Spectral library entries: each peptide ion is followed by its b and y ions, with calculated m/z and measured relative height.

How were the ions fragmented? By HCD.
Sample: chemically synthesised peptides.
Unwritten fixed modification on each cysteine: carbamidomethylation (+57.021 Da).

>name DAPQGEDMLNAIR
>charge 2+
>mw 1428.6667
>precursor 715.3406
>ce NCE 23
mass,Height,ion
175.12,1,y_1
187.07,1,b_2
284.12,1,b_3
288.20,1,y_2
359.24,1,y_3
412.18,2,b_4
469.20,1,b_5
473.28,2,y_4
573.78,1,y_10^2
586.37,1,y_5
598.25,1,b_6
622.31,100,y_11^2
657.83,1,y_12^2
713.27,1,b_7
717.41,1,y_6
832.43,3,y_7
844.31,1,b_8
957.40,1,b_9
961.48,1,y_8
1018.50,7,y_9
1071.44,1,b_10
1142.48,1,b_11
1146.56,1,y_10
1243.61,1,y_11
1255.56,1,b_12
END

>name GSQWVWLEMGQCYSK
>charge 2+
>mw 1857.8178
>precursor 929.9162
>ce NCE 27
mass,Height,ion
147.11,3,y_1
234.14,3,y_2
273.12,15,b_3
397.21,3,y_3
459.20,22,b_4
557.24,8,y_4
558.27,19,b_5
742.32,17,y_6
744.35,8,b_6
793.86,3,y_12^2
857.43,6,b_7
873.36,24,y_7
986.47,5,b_8
1002.40,31,y_8
1115.49,32,y_9
1301.57,100,y_10
1400.63,26,y_11
1586.71,11,y_12
END

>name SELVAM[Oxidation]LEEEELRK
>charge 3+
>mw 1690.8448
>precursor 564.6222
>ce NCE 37
mass,Height,ion
147.11,5,y_1
208.65,1,y_3^2
217.08,100,b_2
303.21,7,y_2
330.17,21,b_3
402.22,1,y_6^2
416.30,16,y_3
429.23,2,b_4
466.74,4,y_7^2
500.27,2,b_5
523.28,12,y_8^2
545.34,12,y_4
596.80,13,y_9^2
632.32,24,y_10^2
647.31,1,b_6
674.38,22,y_5
681.85,8,y_11^2
738.39,3,y_12^2
803.43,39,y_6
932.47,48,y_7
1045.55,46,y_8
1192.59,5,y_9
1263.62,7,y_10
END

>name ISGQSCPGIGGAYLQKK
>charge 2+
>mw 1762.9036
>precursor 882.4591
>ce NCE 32
mass,Height,ion
147.11,3,y_1
201.12,10,b_2
275.21,10,y_2
386.20,9,b_4
403.27,8,y_3
473.24,4,b_5
516.35,9,y_4
566.33,5,y_11^2
633.27,9,b_6
782.40,11,y_15^2
787.34,3,b_8
807.47,5,y_7
825.92,20,y_16^2
864.49,36,y_8
900.42,3,b_9
1034.60,11,y_10
1131.65,100,y_11
1291.68,11,y_12
1378.71,15,y_13
END

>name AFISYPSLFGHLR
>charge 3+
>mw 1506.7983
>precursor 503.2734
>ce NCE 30
mass,Height,ion
175.12,6,y_1
219.11,30,b_2
288.20,3,y_2
315.18,1,y_5^2
332.20,3,b_3
371.72,2,y_6^2
415.24,5,y_7^2
425.26,3,y_3
463.76,100,y_8^2
482.28,17,y_4
545.30,23,y_9^2
588.81,6,y_10^2
629.35,24,y_5
645.35,3,y_11^2
742.44,13,y_6
829.47,25,y_7
926.52,64,y_8
1089.58,5,y_9
1176.62,5,y_10
END